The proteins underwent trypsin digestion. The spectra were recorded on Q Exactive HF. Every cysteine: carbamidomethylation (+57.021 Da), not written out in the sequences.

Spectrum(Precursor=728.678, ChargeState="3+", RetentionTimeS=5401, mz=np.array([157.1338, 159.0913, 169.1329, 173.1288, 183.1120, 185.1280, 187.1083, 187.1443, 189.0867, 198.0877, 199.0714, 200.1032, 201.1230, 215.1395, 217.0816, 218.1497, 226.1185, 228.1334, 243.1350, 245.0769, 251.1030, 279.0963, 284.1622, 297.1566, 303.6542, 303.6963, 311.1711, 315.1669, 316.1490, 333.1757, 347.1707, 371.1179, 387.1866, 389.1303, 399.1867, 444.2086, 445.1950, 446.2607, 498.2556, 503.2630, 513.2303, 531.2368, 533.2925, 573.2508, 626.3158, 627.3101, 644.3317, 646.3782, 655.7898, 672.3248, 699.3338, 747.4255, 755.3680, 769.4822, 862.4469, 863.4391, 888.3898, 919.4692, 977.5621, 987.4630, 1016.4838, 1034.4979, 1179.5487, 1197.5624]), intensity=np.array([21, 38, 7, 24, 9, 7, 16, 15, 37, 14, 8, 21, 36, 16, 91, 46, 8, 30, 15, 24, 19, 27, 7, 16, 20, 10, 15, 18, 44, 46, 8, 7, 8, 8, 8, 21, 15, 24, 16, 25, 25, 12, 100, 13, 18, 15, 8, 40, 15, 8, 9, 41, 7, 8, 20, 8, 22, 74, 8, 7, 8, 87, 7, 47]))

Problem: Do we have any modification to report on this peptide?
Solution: The answer is no.

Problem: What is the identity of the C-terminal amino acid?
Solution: K (lysine).

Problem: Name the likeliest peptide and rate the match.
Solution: SEVQSIEDVYDGDTISLDAK
Chance of being right: 99%

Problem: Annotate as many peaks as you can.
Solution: 218.1497 y2 | 333.1757 y3 | 446.2607 y4 | 533.2925 y5 | 646.3782 y6 | 747.4255 y7 | 862.4469 y8 | 919.4692 y9 | 1034.4979 y10 | 1197.5624 y11 | 217.0816 b2 | 316.1490 b3 | 444.2086 b4 | 531.2368 b5 | 644.3317 b6 | 888.3898 b8 | 987.4630 b9 | 201.1230 y2-NH3 | 315.1669 y3-H2O | 1016.4838 y10-H2O | 1179.5487 y11-H2O | 199.0714 b2-H2O | 513.2303 b5-H2O | 626.3158 b6-H2O | 189.0867 a2 | 187.1443 TI-CO internal | 215.1395 TI internal | 228.1334 VQ internal | 243.1350 IE internal | 245.0769 ED internal | 251.1030 YD-CO internal | 279.0963 YD internal | 387.1866 GDTI internal | 389.1303 DGDT internal | 445.1950 SIED internal